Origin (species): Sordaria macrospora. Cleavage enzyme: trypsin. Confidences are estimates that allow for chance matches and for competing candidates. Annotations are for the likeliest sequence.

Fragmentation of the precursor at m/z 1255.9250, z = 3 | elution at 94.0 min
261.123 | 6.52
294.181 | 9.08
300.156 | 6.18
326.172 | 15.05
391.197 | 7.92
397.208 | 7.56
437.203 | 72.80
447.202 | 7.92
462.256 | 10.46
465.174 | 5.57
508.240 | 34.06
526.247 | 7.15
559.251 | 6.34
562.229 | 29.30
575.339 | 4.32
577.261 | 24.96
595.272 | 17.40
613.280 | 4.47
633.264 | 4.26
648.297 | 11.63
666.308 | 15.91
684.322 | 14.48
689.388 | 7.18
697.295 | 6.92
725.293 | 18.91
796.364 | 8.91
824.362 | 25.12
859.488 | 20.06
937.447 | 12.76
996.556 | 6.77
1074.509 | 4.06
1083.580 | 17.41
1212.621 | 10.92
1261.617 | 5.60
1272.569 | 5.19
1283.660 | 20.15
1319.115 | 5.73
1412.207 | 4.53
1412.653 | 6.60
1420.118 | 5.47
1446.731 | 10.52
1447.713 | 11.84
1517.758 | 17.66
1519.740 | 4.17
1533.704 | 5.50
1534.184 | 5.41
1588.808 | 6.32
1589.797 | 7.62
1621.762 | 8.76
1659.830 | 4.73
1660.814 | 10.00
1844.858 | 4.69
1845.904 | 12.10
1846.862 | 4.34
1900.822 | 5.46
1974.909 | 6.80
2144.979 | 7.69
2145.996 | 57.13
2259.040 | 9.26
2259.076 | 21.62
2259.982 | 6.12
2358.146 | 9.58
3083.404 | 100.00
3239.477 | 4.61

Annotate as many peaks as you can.
462.26 [y_4] | 575.34 [y_5] | 689.39 [y_6] | 859.49 [y_8] | 996.56 [y_9] | 1083.58 [y_10] | 1212.62 [y_11] | 1283.66 [y_12] | 1446.73 [y_13] | 1517.76 [y_14] | 1588.81 [y_15] | 1659.83 [y_16] | 1845.90 [y_18] | 1974.91 [y_19] | 2146.00 [y_21] | 2259.08 [y_22] | 2358.15 [y_23] | 526.25 [b_5] | 613.28 [b_6] | 684.32 [b_7] | 437.20 [b_4-H2O] | 508.24 [b_5-H2O] | 595.27 [b_6-H2O] | 666.31 [b_7-H2O] | 261.12 [internal PY] | 300.16 [internal LDA] | 326.17 [internal PLD] | 397.21 [internal PLDA] | 447.20 [internal PYW] | 465.17 [internal YWD] | 562.23 [internal PYWD] | 725.29 [internal PYWDY] | 824.36 [internal PYWDYV]

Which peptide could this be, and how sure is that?
EPLDASAPYWDYVIGNEGEAAAYAESHGLNITDVK (99%)

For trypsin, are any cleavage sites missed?
There are none.

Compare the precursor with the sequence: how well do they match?
A theoretical m/z of 1255.9233 puts the error at +1.3 ppm.